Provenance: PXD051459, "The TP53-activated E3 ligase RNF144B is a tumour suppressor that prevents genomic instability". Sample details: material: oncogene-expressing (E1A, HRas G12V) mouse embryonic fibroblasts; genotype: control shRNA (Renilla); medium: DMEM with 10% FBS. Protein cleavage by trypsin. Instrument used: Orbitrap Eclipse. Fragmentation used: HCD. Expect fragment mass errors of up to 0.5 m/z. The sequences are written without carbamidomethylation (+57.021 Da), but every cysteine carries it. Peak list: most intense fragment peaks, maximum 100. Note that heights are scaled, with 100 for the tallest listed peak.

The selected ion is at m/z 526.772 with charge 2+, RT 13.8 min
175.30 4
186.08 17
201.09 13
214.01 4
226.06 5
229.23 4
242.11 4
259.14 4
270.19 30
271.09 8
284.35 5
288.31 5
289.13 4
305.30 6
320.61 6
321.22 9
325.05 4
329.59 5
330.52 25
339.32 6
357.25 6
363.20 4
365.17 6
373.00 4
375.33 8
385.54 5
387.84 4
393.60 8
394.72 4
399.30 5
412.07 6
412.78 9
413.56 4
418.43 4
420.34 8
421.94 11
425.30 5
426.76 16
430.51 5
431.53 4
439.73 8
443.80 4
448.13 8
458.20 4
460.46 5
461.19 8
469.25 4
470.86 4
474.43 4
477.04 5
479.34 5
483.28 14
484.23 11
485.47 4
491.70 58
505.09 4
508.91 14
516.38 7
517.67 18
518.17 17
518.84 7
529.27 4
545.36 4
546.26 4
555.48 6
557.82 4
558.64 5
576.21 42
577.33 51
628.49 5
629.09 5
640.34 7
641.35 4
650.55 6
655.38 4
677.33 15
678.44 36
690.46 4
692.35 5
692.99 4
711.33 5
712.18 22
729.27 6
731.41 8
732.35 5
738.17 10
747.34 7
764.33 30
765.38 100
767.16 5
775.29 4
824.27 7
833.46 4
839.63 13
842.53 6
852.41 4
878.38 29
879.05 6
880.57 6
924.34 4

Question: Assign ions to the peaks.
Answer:
ion	m/z
y3	375.33
y6	765.38
y7^2+	439.73
y8^2+	483.28
b6	678.44
y3-H2O	357.25
b3-H2O or y2-H2O	270.19
b8 or y7	878.38
parent-H2O^2+	517.67

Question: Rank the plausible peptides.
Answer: SSIDQFSIR
Conf.: 0.85

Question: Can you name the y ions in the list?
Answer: y3, y6, y7 and y8.

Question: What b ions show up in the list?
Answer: b6.